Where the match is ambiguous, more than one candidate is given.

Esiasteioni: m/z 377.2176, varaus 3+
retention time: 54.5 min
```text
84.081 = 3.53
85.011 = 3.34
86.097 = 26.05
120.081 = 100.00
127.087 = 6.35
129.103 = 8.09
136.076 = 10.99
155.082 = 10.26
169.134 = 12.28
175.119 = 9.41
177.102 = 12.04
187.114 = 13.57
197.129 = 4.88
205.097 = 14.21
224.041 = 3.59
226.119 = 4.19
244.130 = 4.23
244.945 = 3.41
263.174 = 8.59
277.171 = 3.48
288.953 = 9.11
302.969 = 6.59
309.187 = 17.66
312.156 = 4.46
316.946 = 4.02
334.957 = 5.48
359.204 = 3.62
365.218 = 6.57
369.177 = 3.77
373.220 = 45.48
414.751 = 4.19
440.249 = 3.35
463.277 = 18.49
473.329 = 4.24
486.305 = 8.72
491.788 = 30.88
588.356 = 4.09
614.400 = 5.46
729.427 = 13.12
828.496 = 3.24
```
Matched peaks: 175.119: y1, 373.220: y3, 187.114: y3++, 486.305: y4, 614.400: y5, 729.427: y6, 365.218: y6++, 828.496: y7, 414.751: y7++, 463.277: y8++, 309.187: y8+++, 491.788: y9++, 205.097: b2, 177.102: a2, 127.087: GP-CO internal, 155.082: GP internal, 169.134: PV-CO internal, 197.129: PV internal, 244.130: DK internal, 312.156: PVD internal, 369.177: GPVD internal, 440.249: PVDK internal, 84.081: imm(K-NH3), 86.097: imm(L/I), 120.081: imm(F)
Leading candidate: FGPVDKLPTR
Reliability: very high, 99%
Mods: none
Chemical formula: C52H84N14O14
Mass error: +1.6 ppm
Intensity explained: 82%
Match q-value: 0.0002
From protein: pyruvate carboxylase (WBGene00118450, A0A2A6BWF1)
Protein positions: 1659-1668
Neutral mass: 1128.631 Da

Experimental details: The study's record names Caenorhabditis briggsae and Pristionchus pacificus. The sample: material: whole animals (gravid adults); genotype: wild type; treatment: IgG control (rabbit IgG); time: adult; extract: immunoprecipitation. Digestion was done with trypsin. MS2 spectra: HCD, acquired on Q Exactive Plus.